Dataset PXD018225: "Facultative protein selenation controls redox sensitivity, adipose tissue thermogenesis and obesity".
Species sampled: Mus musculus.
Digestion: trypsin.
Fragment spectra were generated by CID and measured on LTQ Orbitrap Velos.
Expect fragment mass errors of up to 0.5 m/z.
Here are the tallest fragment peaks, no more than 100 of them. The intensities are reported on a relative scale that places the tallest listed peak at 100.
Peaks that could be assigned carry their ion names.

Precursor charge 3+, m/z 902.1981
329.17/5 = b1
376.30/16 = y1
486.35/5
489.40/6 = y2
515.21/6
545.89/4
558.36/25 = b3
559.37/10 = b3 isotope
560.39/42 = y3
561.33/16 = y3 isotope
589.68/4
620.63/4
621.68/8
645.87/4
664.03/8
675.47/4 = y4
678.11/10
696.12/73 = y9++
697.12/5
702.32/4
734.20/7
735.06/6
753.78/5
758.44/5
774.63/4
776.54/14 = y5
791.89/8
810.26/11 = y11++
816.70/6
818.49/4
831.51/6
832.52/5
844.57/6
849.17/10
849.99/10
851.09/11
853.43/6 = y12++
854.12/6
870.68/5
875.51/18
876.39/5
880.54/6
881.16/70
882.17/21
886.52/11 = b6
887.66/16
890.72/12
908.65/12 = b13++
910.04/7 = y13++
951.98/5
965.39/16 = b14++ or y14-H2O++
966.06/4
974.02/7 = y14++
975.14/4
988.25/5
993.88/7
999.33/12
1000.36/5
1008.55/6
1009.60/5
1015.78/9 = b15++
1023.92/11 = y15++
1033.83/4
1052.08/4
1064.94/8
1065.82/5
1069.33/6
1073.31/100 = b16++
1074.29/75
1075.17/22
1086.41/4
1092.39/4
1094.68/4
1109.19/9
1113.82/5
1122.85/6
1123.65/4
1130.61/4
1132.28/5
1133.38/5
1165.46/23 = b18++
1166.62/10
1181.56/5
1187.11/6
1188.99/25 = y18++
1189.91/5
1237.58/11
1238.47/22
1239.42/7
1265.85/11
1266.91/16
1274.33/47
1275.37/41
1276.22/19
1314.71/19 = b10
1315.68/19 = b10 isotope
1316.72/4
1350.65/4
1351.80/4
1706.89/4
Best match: [+229.1629]-VNDTVQISLDSGK[+229.1629]ITDAIK[+229.1629] (0.99)
Mods: a TMT 6/10/11-plex tag on the N-terminus, a TMT 6/10/11-plex tag on K13 and a TMT 6/10/11-plex tag on K19
Share of listed intensity explained: 39%
Bond coverage: 14 of 18
Protein: 40S ribosomal protein S4 (Rps4l, Q3V1Z5)
Location: 156-174
Protein's organism: Mus musculus
Neutral mass: 2703.572 Da
Stretches of unproven order: N2-D3, L9-D10, S11-K13